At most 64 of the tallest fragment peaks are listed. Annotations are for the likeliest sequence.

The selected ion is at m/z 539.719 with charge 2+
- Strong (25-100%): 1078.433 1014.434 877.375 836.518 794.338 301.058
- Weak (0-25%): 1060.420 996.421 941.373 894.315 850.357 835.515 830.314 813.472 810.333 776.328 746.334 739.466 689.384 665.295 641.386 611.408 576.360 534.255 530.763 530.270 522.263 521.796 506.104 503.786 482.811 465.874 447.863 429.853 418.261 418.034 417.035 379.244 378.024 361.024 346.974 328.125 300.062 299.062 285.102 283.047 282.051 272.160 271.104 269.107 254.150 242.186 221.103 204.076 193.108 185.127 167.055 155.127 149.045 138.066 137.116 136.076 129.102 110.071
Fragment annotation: imm H = 110.071, imm Y = 136.076, y_1 = 185.127, b_2-CH4SO = 221.103, b_2 = 285.102, y_4 = 534.255, y_5 = 665.295, y_6-H2O = 776.328, y_6 = 794.338, b_7-CH4SO = 830.314, y_7-CH4SO = 877.375, b_7 = 894.315, y_7 = 941.373, prec = 1078.433
Possible identities: {"HM(+15.99)EMYADR(+10.01)": "confident, 99%"}
Theoretical neutral mass: 1077.4247 Da
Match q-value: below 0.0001
Protein's organism: Homo sapiens
Precursor neutral mass: 1077.423 Da

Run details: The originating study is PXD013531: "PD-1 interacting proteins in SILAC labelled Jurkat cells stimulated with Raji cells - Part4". Sample origin: Homo sapiens. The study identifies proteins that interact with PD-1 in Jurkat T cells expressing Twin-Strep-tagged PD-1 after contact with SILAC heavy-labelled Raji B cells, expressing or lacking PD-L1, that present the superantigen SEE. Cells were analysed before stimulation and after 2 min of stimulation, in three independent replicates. Sample details: strain: Jurkat T cells with heavy-labelled Raji B cells; material: PD-1-OST affinity-purified complexes from cell lysate; extract: Strep-Tactin affinity purification. Cleavage enzyme: trypsin. The mass spectrometer was Orbitrap Fusion Lumos. Peaks come from MaxQuant's processed lists, in which most multiply charged fragments are given as 1+.